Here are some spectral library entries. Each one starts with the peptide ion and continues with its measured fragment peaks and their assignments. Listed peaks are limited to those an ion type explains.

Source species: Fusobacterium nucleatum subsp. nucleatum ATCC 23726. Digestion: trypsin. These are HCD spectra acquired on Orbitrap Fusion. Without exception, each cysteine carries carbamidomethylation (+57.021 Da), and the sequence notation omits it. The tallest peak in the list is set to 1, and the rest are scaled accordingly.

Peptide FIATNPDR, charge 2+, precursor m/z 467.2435
120.081:1.000 = immonium F
673.329:0.962 = y6
233.166:0.813 = a2
175.119:0.485 = y1
370.173:0.327 = y3-17
602.292:0.224 = y5
387.200:0.193 = y3
261.161:0.126 = b2
501.243:0.098 = y4
484.217:0.093 = y4-17
655.318:0.088 = y6-18
786.413:0.080 = y7
213.088:0.048 = int(PD)
273.120:0.047 = y2-17
158.093:0.043 = y1-17
112.087:0.041 = immonium R-17
656.306:0.038 = y6-17
Probability correct: 0.99

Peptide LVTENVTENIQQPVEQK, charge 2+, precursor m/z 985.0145
600.337:1.000 = y5
345.142:0.261 = int(TEN)
1313.672:0.235 = y11
386.205:0.224 = y3-18
711.371:0.218 = y6-17
185.165:0.199 = a2
213.160:0.177 = b2
231.098:0.157 = int(TE)
839.430:0.133 = y7-17
404.215:0.127 = y3
258.145:0.122 = y2-17
275.172:0.122 = y2
454.231:0.120 = int(QPVE)
1083.582:0.114 = y9
444.213:0.114 = int(VTEN)
326.172:0.104 = int(PVE)
710.385:0.102 = y6-18
856.454:0.098 = y7
557.295:0.094 = b5
1212.624:0.089 = y10
257.162:0.088 = y2-18
540.269:0.079 = b5-17
314.208:0.078 = b3
656.363:0.073 = b6
969.539:0.070 = y8
244.093:0.069 = int(EN)
458.226:0.066 = int(TENI)
Probability correct: 0.99

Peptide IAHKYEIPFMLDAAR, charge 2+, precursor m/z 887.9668
920.468:1.000 = y8
1325.658:0.851 = y11
322.188:0.456 = b3
266.162:0.382 = int(HK)
317.194:0.366 = y3
1162.594:0.354 = y10
1453.753:0.328 = y12
1033.552:0.286 = y9
1144.585:0.176 = y10-18
209.104:0.176 = int(AH)
742.390:0.145 = b6
450.284:0.137 = b4
304.178:0.131 = b3-18
175.119:0.131 = y1
613.347:0.102 = b5
855.475:0.077 = b7
337.199:0.076 = int(AHK)
595.337:0.070 = b5-18
Probability correct: 0.99

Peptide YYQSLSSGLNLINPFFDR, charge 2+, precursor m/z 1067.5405
681.337:1.000 = y5
175.119:0.971 = y1
1479.760:0.772 = y13
299.139:0.692 = a2
795.379:0.680 = y6
908.464:0.459 = y7
1393.726:0.454 = y12 M+1
1135.582:0.448 = y9
1305.696:0.445 = y11
327.133:0.426 = b2
325.188:0.397 = int(INP)
1392.727:0.395 = y12
Probability correct: 0.90

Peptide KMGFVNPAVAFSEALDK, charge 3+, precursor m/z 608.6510
677.346:1.000 = b6
880.443:0.396 = y8
845.435:0.367 = b8
660.319:0.340 = b6-17
662.336:0.316 = y6
809.406:0.298 = y7
979.510:0.240 = y9
262.140:0.213 = y2
288.119:0.198 = int(SEA)
446.262:0.194 = y4
147.113:0.193 = y1
563.302:0.163 = b5
464.234:0.132 = b4
375.224:0.131 = y3
387.703:0.100 = b7^2
435.188:0.095 = int(AFSE)
575.304:0.084 = y5
339.176:0.083 = b6^2
944.502:0.074 = b9
217.082:0.072 = int(SE)
169.097:0.069 = int(PA)
Probability correct: 0.99